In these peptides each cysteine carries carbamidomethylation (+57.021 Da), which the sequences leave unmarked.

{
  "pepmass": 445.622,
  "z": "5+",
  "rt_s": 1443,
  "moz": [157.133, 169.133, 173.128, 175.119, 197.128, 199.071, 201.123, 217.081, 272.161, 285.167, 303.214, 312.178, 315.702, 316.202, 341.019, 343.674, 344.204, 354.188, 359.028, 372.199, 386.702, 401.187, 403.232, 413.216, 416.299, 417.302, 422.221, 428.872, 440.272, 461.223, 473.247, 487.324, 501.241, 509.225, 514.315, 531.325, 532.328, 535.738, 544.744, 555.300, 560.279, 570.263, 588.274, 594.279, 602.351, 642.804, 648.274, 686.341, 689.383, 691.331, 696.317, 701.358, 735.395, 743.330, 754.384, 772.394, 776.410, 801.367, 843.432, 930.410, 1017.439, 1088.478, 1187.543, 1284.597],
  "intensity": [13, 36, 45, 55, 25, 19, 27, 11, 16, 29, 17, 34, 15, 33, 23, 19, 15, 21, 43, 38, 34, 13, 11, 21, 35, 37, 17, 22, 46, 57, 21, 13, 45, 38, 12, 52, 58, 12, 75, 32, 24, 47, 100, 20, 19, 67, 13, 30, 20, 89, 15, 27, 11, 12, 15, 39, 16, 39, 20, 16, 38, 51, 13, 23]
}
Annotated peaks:
175.119: y1+
312.178: y2+
440.272: y3+
555.300: y4+
686.341: y5+
343.674: y5++
801.367: y6+
401.187: y6++
930.410: y7+
1017.439: y8+
509.225: y8++
1088.478: y9+
544.744: y9++
1187.543: y10+
594.279: y10++
1284.597: y11+
642.804: y11++
428.872: y11+++
691.331: y12++
461.223: y12+++
285.167: b2+
372.199: b3+
501.241: b4+
588.274: b5+
701.358: b6+
772.394: b7+
386.702: b7++
843.432: b8+
422.221: b8++
535.738: y9-H2O++
354.188: b3-H2O+
570.263: b5-H2O+
754.384: b7-H2O+
413.216: b8-H2O++
344.204: a3+
473.247: a4+
560.279: a5+
169.133: int PV-CO
173.128: int SI-CO
197.128: int PV
199.071: int SE-H2O
201.123: int SI
217.081: int SE
272.161: int SIA
Proposed peptides: {"RQSESIAAPPVASEDMDKHR": "very strong, 99%"}
Modified residues: none; Share of listed intensity explained: 76%; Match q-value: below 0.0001; Protein match: DmX-like protein 2 (Dmxl2, Q8BPN8); Location: 2392-2411

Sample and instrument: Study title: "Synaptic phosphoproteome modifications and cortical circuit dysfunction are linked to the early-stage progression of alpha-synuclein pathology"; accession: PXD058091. Sampled organism(s): Mus musculus. Recorded for this sample: strain: C57; material: sensorimotor cortex homogenate; treatment: alpha-synuclein preformed fibrils; time: 3 months post-injection; extract: phosphopeptide enrichment (PolyMAC). The digestion used trypsin. Tandem mass spectra were obtained on Orbitrap Fusion Lumos by means of HCD fragmentation.